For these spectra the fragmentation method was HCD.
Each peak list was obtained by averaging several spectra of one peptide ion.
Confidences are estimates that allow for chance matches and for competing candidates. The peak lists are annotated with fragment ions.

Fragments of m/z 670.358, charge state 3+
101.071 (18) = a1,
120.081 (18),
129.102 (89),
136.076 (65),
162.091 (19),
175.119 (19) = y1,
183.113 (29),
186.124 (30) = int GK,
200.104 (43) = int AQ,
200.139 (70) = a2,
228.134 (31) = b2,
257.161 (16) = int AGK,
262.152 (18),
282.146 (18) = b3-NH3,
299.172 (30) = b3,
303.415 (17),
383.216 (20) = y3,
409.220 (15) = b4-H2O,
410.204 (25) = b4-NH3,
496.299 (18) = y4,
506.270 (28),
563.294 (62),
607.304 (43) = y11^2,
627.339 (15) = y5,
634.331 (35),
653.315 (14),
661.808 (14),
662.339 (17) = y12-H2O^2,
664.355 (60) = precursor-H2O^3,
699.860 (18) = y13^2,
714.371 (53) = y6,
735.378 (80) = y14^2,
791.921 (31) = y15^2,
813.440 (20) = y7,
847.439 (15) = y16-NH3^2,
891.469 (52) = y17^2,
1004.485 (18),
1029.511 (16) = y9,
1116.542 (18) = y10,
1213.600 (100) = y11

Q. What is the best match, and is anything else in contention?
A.
1) QVAQIAGKPSSEVSMIHAR, 99%

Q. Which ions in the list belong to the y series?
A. y1, y3, y4, y5, y6, y7, y9, y10, y11, y13, y14, y15 and y17.

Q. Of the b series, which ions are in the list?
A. b2 and b3.